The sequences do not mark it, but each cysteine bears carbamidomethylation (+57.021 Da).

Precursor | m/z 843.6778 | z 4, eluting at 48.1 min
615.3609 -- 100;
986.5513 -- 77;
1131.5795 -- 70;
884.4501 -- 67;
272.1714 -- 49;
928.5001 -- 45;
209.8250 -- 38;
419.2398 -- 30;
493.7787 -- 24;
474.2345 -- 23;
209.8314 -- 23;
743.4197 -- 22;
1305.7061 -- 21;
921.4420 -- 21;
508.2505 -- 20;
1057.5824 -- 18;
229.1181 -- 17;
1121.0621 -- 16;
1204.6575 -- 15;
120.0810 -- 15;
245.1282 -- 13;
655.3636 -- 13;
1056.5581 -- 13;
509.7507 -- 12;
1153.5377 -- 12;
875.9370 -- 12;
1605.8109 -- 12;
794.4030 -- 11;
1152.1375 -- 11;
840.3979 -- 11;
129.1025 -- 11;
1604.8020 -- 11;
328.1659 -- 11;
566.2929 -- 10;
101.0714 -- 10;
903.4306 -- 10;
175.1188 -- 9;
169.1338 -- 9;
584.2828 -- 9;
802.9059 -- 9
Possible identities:
1) SSHPVPTQSPLPFTQPGPAFNQQGQQPVFPR - 0.90
PTMs: none | Molecular formula: C153H227N43O44 | Monoisotopic mass: 3370.6847 Da | Error: -0.8 ppm | Explained intensity: 65% | Protein: RNA-binding protein 33 (RBM33, Q96EV2) | Location: 494-524
Explained peaks: imm Q (101.0714); imm F (120.0810); y1 (175.1188); int(PF) (245.1282); y2 (272.1714); y3 (419.2398); int(PFTQ) (474.2345); b5 (508.2505); b10^2 (509.7507); b11^2 (566.2929); int(PGPAFN) (584.2828); y5 (615.3609); y6 (743.4197); b15^2 (802.9059); y16-NH3^2 (875.9370); y16^2 (884.4501); b9-H2O (903.4306); b9 (921.4420); y8 (928.5001); y9 (1056.5581); y20^2 (1121.0621); b11 (1131.5795); b15 (1604.8020); b15 iso1 (1605.8109)

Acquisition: Taxon: Homo sapiens. The data were collected using HCD fragmentation.